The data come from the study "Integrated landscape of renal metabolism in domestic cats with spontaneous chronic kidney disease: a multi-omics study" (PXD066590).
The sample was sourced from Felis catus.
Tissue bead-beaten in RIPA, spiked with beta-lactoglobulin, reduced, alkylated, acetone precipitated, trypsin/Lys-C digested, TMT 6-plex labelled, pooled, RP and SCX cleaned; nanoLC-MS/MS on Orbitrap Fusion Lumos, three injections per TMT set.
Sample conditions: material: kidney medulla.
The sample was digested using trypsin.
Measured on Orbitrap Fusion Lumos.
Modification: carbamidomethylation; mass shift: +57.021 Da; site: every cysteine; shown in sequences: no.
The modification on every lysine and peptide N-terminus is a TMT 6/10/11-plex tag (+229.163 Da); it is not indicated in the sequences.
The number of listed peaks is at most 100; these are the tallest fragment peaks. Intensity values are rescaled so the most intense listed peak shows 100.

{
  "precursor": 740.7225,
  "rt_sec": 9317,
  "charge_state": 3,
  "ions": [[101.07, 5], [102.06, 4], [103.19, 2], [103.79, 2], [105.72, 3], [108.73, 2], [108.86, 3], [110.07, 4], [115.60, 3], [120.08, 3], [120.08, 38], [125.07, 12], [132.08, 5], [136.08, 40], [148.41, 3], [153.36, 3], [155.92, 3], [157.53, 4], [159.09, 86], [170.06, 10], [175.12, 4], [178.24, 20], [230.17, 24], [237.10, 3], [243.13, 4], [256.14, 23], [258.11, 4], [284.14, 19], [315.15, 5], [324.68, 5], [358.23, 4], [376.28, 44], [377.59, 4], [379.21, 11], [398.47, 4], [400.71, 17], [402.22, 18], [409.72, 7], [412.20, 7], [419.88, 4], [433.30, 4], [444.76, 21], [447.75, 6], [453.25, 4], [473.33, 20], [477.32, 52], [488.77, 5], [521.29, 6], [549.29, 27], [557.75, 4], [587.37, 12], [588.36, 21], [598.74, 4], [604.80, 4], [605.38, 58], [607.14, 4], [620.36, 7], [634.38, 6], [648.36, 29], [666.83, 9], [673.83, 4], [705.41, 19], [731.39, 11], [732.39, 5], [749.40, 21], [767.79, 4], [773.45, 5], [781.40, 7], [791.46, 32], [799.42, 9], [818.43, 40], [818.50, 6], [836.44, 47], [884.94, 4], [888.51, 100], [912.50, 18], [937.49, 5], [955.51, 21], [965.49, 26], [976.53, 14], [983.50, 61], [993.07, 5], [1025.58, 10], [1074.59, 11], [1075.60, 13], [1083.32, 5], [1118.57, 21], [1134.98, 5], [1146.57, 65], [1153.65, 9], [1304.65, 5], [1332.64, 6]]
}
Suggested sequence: GDFVTSFYWPWQTK
Probability: 99%
Elemental formula: C103[13C]8H152N20[15N]2O26
Calculated monoisotopic mass: 2219.1457 Da
Mass error: -0.0 ppm
Intensity explained: 74%
Backbone bonds with an ion: 12 of 13
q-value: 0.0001
Protein's organism: Felis catus
Residues whose order the peaks leave open: G1-D2
Peak identities: 376.28 -> y1, 477.32 -> y2, 605.38 -> y3, 791.46 -> y4, 888.51 -> y5, 444.76 -> y5 2+, 1074.59 -> y6, 402.22 -> b2, 549.29 -> b3, 648.36 -> b4, 749.40 -> b5, 836.44 -> b6, 983.50 -> b7, 1146.57 -> b8, 1332.64 -> b9, 587.37 -> y3-H2O, 588.36 -> y3-NH3, 773.45 -> y4-H2O, 731.39 -> b5-H2O, 818.43 -> b6-H2O, 965.49 -> b7-H2O, 521.29 -> a3, 620.36 -> a4, 955.51 -> a7, 1118.57 -> a8, 1304.65 -> a9, 256.14 -> int. WP-CO, 284.14 -> int. WP, 315.15 -> int. WQ, 412.20 -> int. PWQ, 101.07 -> immonium Q, 120.08 -> immonium F, 136.08 -> immonium Y, 159.09 -> immonium W, 230.17 -> whole tag, 1075.60 -> y6 iso1